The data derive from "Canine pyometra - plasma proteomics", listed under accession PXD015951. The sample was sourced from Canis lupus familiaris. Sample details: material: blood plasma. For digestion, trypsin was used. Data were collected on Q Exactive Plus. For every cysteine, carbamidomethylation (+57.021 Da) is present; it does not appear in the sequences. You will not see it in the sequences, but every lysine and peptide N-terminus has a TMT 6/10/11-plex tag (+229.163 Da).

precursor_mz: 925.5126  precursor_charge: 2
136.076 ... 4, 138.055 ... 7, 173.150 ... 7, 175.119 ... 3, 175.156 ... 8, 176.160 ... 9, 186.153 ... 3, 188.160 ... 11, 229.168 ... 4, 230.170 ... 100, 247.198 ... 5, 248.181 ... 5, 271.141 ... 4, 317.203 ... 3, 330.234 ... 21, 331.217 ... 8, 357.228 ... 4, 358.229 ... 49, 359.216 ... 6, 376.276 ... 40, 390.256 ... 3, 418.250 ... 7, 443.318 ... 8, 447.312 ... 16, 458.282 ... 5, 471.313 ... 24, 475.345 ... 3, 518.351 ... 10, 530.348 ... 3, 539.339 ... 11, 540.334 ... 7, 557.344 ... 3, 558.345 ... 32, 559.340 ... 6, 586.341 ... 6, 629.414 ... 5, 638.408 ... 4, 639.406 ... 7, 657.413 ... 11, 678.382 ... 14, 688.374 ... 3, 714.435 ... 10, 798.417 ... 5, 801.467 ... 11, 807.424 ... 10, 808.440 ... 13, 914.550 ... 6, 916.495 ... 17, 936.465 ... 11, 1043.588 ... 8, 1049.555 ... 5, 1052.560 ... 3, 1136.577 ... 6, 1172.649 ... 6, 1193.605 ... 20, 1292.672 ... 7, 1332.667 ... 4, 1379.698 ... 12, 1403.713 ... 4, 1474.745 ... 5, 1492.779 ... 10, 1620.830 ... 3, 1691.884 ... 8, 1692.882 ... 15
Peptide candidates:
1) QLSVGSIEECAAK [confident, 99%]
Elemental formula: C73[13C]8H138N18[15N]2O26S | Mass error: +4.6 ppm | Cleavages seen: 12 of 12 | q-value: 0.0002 | Observed mass: 1849.011 Da | Stretches of unproven order: none
Fragment matches: whole tag at 230.170, a1+ at 330.234, b1+ at 358.229, y1+ at 376.276, a2+ at 443.318, y2+ at 447.312, b2+ at 471.313, y3+ at 518.351, a3+ at 530.348, b3-H2O+ at 540.334, b3+ at 558.345, a4+ at 629.414, b4-H2O+ at 639.406, b4+ at 657.413, y4+ at 678.382, b5+ at 714.435, b6+ at 801.467, y5+ at 807.424, b7+ at 914.550, parent-H2O++ at 916.495, y6+ at 936.465, b8+ at 1043.588, y7+ at 1049.555, y8+ at 1136.577, y9+ at 1193.605, y10+ at 1292.672, b10+ at 1332.667, y11+ at 1379.698, b11+ at 1403.713, b12+ at 1474.745, y12+ at 1492.779